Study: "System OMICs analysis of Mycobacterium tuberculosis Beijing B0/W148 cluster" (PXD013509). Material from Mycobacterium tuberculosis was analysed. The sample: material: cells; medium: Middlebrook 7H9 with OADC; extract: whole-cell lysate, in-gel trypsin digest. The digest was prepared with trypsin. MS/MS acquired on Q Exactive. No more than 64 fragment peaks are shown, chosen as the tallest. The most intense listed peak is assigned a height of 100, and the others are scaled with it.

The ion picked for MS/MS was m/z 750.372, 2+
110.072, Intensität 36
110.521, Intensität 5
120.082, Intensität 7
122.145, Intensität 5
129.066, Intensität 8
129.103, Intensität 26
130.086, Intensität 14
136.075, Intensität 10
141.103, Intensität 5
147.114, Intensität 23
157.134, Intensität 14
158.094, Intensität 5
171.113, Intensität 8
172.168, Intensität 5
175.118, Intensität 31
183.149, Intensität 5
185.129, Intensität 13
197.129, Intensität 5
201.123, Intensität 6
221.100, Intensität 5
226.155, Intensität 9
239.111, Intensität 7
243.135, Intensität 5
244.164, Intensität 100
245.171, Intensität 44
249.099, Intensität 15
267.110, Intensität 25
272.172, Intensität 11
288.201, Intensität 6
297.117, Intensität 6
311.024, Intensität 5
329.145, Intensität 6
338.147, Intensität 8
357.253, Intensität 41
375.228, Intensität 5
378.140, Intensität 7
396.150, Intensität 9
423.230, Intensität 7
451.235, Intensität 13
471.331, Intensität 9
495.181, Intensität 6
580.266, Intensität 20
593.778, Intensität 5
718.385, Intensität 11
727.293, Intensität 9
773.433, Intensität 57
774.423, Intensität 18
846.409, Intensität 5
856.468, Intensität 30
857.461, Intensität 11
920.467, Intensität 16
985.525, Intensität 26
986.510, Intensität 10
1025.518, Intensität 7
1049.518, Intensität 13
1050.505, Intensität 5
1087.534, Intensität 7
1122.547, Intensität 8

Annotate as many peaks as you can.
y1 +R (175.118) | y2 +L (288.201) | y3 +S (375.228) | y7 (773.433) | y8 +M(ox) (920.467) | y9 +E (1049.518) | y10++ +H (593.778) | b2 +IA (185.129) | b4 +EH (451.235) | b5 +E (580.266) | y1-NH3 (158.094) | y8-CH4SO (856.468) | a2 (157.134) | a4 (423.230) | AEH internal (338.147) | EHE-H2O internal (378.140) | EHE internal (396.150) | imm(H) (110.072)

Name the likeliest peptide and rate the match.
IAEHEM(ox)PGLMSLR
Confidence: firm, 99%

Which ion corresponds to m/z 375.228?
It is y3 at m/z 375.228: the last 3 residues (SLR), charge 1+.